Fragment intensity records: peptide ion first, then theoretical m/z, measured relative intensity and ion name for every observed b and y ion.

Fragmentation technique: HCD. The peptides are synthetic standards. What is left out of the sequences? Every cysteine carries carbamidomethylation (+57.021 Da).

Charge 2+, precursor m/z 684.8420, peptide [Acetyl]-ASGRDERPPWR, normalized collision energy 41
```
peak 175.119 / 650 [y1]
peak 201.087 / 120 [b2]
peak 258.108 / 20 [b3]
peak 356.206 / 120 [y5^2]
peak 361.198 / 50 [y2]
peak 407.694 / 80 [b7^2]
peak 414.210 / 260 [b4]
peak 420.727 / 220 [y6^2]
peak 456.220 / 30 [b8^2]
peak 458.251 / 180 [y3]
peak 478.241 / 40 [y7^2]
peak 504.746 / 30 [b9^2]
peak 529.237 / 550 [b5]
peak 555.304 / 1000 [y4]
peak 597.786 / 160 [b10^2]
peak 658.279 / 230 [b6]
peak 711.405 / 40 [y5]
peak 814.380 / 80 [b7]
peak 840.448 / 80 [y6]
peak 955.474 / 30 [y7]
peak 1194.565 / 40 [b10]
```

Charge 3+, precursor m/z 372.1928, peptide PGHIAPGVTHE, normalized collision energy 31
```
peak 146.574 / 20 [b3^2]
peak 148.060 / 50 [y1]
peak 155.081 / 60 [b2]
peak 203.116 / 60 [b4^2]
peak 238.634 / 70 [b5^2]
peak 285.119 / 380 [y2]
peak 292.140 / 1000 [b3]
peak 320.158 / 390 [y6^2]
peak 386.167 / 230 [y3]
peak 405.224 / 250 [b4]
peak 476.262 / 120 [b5]
peak 485.235 / 50 [y4]
peak 542.257 / 290 [y5]
peak 630.336 / 10 [b7]
peak 639.310 / 260 [y6]
```

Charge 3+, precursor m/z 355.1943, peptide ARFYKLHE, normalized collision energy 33
```
peak 148.060 / 394 [y1]
peak 228.146 / 929 [b2]
peak 285.119 / 1000 [y2]
peak 375.214 / 525 [b3]
peak 390.232 / 40 [b6^2]
peak 398.203 / 263 [y3]
peak 458.761 / 101 [b7^2]
peak 526.298 / 172 [y4]
peak 538.277 / 202 [b4]
peak 666.372 / 172 [b5]
peak 689.362 / 51 [y5]
```

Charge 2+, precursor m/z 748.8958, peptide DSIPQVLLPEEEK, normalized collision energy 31
```
peak 147.113 / 30 [y1]
peak 203.066 / 50 [b2]
peak 276.155 / 40 [y2]
peak 316.150 / 10 [b3]
peak 405.198 / 30 [y3]
peak 542.798 / 10 [y9^2]
peak 591.324 / 1000 [y10^2]
peak 631.293 / 560 [y5]
peak 640.330 / 20 [b6]
peak 647.866 / 30 [y11^2]
peak 744.377 / 220 [y6]
peak 857.461 / 330 [y7]
peak 956.530 / 320 [y8]
peak 1084.589 / 70 [y9]
peak 1181.641 / 350 [y10]
```